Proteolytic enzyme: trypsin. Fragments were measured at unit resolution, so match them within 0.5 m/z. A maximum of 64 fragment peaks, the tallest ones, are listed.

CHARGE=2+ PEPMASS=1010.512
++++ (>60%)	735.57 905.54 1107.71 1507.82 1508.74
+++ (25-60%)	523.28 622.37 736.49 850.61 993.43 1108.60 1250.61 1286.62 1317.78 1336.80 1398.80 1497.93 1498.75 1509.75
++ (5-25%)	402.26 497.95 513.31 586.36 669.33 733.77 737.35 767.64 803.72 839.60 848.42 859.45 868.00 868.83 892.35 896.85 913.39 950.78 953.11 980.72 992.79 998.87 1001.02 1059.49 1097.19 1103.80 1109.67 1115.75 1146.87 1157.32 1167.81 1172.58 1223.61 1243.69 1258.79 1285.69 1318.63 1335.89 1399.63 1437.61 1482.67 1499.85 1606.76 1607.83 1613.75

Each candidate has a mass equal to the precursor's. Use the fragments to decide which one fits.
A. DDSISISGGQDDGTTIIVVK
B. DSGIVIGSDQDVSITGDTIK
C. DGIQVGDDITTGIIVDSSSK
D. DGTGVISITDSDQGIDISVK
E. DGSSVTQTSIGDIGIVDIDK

It's C: DGIQVGDDITTGIIVDSSSK.

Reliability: very high, 99%
Labelled peaks:
513.31: b5
523.28: y5
622.37: y6
735.57: y7
736.49: y7 isotope
848.42: y8
868.00: y17 2+
905.54: y9
913.39: b9
953.11: y19 2+
1107.71: y11
1108.60: y11 isotope
1172.58: b12
1285.69: b13
1335.89: y13
1398.80: b14
1399.63: b14 isotope
1497.93: b15
1498.75: b15 isotope
1507.82: y15
1508.74: y15 isotope
1606.76: y16
1607.83: y16 isotope